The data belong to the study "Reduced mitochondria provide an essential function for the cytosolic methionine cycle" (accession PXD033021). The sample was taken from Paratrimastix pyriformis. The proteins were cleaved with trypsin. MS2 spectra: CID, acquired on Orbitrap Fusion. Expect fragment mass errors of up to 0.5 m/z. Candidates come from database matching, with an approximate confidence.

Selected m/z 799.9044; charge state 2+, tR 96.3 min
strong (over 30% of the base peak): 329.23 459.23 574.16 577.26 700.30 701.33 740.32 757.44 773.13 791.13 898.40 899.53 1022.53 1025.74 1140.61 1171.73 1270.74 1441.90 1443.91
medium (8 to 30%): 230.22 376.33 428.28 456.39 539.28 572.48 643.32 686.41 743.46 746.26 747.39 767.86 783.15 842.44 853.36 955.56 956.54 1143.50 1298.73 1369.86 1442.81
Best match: [TMT6plex]-AFEYLGDDAAAAR - confident, 99%
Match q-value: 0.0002 | Order not fixed by the main ion series: F2-E3, G6-D7, A9-R13
Assigned peaks: 791.13 [parent-H2O^2] | 1140.61 [b8] | 459.23 [y5] | 574.16 [y6] | 1022.53 [y10] | 577.26 [b3] | 740.32 [b4] | 746.26 [y8] | 853.36 [b5] | 842.44 [y9-NH3] | 1298.73 [y12]